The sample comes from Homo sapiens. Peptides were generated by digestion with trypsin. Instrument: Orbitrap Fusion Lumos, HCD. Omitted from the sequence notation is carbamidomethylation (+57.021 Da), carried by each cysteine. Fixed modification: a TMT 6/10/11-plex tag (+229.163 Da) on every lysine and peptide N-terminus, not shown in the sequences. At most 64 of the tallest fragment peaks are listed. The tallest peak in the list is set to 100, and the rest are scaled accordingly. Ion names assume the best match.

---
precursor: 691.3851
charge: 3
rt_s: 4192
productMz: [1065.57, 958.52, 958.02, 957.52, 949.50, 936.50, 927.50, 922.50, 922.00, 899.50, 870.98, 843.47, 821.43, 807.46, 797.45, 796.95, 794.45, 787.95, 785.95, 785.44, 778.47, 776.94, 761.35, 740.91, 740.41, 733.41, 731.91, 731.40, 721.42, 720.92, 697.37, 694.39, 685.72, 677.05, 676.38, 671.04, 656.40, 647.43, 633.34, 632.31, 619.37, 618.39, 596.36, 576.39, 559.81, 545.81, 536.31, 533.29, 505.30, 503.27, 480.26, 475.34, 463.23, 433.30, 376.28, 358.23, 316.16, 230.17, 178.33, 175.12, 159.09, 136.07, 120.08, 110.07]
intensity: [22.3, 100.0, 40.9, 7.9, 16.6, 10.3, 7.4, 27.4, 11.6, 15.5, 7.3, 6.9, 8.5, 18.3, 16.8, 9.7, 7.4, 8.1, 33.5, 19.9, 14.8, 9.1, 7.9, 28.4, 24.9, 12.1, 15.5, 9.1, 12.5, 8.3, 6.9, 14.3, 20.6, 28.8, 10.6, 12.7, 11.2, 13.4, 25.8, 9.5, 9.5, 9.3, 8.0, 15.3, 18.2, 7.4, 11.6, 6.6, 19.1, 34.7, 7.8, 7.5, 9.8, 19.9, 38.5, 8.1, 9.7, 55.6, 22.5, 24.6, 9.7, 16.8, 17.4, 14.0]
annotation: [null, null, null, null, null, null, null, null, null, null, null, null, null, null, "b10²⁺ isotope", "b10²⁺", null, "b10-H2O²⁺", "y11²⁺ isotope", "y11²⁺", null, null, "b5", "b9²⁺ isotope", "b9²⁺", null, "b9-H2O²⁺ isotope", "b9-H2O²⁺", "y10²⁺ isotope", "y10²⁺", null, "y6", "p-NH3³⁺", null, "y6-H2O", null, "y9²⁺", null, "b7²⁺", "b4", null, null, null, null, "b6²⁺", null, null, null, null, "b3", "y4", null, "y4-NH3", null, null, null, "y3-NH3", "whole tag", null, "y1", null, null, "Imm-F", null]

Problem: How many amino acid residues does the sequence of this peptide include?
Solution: Residue count: 14.

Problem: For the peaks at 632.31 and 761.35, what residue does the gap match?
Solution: The residue matching the gap of 129.04 is glutamate (E), residue mass 129.04.

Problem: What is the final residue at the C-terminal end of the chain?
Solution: R, arginine.

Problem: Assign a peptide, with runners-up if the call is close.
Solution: GTDEEKFITIFGTR (confidence 0.99)

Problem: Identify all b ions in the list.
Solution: b3, b4, b5, b6, b7, b9 and b10.

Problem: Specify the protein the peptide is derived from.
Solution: Annexin A5 (ANXA5, P08758), residues 188 to 201.

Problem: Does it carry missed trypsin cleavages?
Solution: Missed cleavage count: 1; located after K6.